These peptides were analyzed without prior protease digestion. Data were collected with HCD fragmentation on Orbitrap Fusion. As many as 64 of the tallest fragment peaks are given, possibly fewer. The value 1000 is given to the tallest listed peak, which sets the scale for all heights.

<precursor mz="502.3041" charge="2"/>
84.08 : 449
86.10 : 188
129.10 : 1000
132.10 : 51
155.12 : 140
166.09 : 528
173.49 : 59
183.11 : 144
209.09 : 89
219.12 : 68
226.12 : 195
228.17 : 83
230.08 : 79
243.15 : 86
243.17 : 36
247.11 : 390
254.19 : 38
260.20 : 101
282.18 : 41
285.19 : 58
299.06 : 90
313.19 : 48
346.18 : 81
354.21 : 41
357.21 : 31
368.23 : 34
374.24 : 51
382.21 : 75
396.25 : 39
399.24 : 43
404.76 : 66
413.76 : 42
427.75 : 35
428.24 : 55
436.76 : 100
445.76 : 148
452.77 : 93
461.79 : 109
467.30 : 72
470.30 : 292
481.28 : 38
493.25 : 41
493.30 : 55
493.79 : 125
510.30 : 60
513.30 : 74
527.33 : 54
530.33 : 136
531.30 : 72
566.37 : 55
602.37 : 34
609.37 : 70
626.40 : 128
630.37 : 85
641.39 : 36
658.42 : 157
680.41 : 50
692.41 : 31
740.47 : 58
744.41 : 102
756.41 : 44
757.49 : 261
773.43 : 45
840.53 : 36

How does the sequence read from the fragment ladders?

The neutral mass calculated from the precursor m/z 502.3041 and charge 2+ is 1002.594 Da.

y-ion series, C-terminus onward, starting at 19.018 (water plus a proton):
y1 132.10: +113.08 = L/I
y2 260.20: +128.10 = K
y3 374.24: +114.04 = N
y ion 530.33: +156.09 = a gap consistent with R, or G + V
y ion 658.42: +128.09 = K
y ion 757.49: +99.07 = V
Subtract the last y ion from the whole peptide (MH+): 246.11 = a gap consistent with M(+15.99) + V

b series read N-terminus first; origin at a proton (1.007):
b2 247.11: +246.10 = a gap consistent with M(+15.99) + V
b3 346.18: +99.07 = V
b5 531.30: +185.12 = a gap consistent with G + K
b6 630.37: +99.07 = V
b7 744.41: +114.04 = N
From the last b ion to the whole peptide (MH+, less water): 241.18 = a gap consistent with K + L/I

Given the precursor mass, the b ion at 531.30 and the y ion at 530.33 break bonds that are 57.02 apart: G

The steps fix <246.10>VKGVNKL, where a mass stands for residues that they leave open. Leu and Ile weigh the same, so both are written L.

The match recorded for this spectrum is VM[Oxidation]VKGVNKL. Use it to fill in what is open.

246.10 = VM[Oxidation] (calculated 246.104)
Calculated mass 1002.590 Da; observed 1002.594 Da.

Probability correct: 99%
Ion assignments:
84.08	imm K-NH3
247.11	b2
470.30	p-CH4SO 2+
757.49	y7
86.10	imm L/I
658.42	y6
183.11	b2-CH4SO
530.33	y5
493.79	p-NH3 2+
744.41	b7
260.20	y2
436.76	b8 2+
452.77	y8 2+
630.37	b6
346.18	b3
513.30	y5-NH3
467.30	b5-CH4SO
531.30	b5
219.12	a2
740.47	y7-NH3
285.19	int VKG
493.30	p-H2O 2+
566.37	b6-CH4SO
428.24	b8-NH3 2+
132.10	y1
374.24	y3
680.41	b7-CH4SO
399.24	int KGVN
282.18	b3-CH4SO
641.39	y6-NH3
243.17	y2-NH3
840.53	y8-CH4SO
427.75	b8-H2O 2+
602.37	a6
357.21	y3-NH3